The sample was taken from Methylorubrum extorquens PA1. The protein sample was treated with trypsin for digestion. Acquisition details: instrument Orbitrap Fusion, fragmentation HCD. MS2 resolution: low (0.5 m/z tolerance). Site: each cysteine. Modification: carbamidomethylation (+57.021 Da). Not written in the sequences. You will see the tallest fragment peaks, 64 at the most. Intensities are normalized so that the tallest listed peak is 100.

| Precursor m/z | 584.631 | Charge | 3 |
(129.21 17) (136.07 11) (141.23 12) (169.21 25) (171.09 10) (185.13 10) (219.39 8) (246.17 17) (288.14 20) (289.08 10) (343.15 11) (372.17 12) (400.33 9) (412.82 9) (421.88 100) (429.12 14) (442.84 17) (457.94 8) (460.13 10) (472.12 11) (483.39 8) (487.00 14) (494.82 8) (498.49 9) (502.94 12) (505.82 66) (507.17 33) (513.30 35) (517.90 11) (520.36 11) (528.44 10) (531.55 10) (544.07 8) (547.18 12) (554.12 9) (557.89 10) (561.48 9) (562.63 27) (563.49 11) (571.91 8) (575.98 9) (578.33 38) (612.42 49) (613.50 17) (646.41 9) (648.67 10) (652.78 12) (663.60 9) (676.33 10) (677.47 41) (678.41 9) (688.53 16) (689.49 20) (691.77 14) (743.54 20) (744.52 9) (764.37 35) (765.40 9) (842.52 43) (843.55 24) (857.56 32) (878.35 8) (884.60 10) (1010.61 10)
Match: RLGADVMNMSVASSSVK (0.99)
PTMs: none | Monoisotopic mass: 1750.8706 Da | Matched intensity: 35% | Backbone bonds with an ion: 9 of 16 | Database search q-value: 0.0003 | Protein: Aspartate carbamoyltransferase catalytic subunit (pyrB, A9W737) | Protein positions: 75-91 | Observed mass: 1750.871 Da | Stretches of unproven order: R1-D5, V16-K17
Peak assignments:
246.17	y2
507.17	y5
578.33	y6
677.47	y7
764.37	y8
513.30	b5
612.42	b6
743.54	b7
372.17	b7^2
857.56	b8
429.12	b8^2
494.82	b9^2
129.21	a1 or y1-H2O
613.50	b6+i
678.41	y7+i
744.52	b7+i
765.40	y8+i